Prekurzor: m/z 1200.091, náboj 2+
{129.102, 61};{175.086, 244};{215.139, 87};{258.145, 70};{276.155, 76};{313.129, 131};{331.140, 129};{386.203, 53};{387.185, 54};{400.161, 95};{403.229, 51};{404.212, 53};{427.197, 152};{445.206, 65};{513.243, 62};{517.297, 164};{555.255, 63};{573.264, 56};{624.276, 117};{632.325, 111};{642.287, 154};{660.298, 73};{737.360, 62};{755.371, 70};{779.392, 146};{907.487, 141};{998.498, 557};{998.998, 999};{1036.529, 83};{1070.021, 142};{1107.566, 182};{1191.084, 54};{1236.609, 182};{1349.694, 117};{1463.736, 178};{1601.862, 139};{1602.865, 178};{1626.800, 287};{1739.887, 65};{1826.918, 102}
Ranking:
1) ELW[+15.9949]QSIYNLEAEKFDLQEK [70%]
Interpreted peaks:
- y(1)-H2O, 129.102
- a(2), 215.139
- y(2)-H2O, 258.145
- y(2), 276.155
- int W[+15.9949]Q, 331.140
- y(3)-H2O, 386.203
- y(3)-NH3, 387.185
- y(3), 404.212
- b(3)-H2O, 427.197
- b(3), 445.206
- y(4), 517.297
- b(4)-H2O, 555.255
- b(4), 573.264
- y(5), 632.325
- b(5)-H2O, 642.287
- b(5), 660.298
- b(6)-H2O, 755.371
- y(6), 779.392
- y(7), 907.487
- y(8), 1036.529
- y(17)-H2O^2+, 1070.021
- y(9), 1107.566
- precursor-H2O^2+, 1191.084
- y(10), 1236.609
- y(11), 1349.694
- y(12), 1463.736
- y(13), 1626.800
- y(14), 1739.887
- y(15), 1826.918

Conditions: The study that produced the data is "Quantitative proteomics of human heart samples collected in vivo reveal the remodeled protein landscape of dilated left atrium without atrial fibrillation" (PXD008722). This sample is of Homo sapiens origin. The sample: material: right atrium biopsy; clinical group: mitral valve regurgitation; fraction: 2. Digestion was done with trypsin. Recorded with HCD fragmentation (instrument: Q Exactive).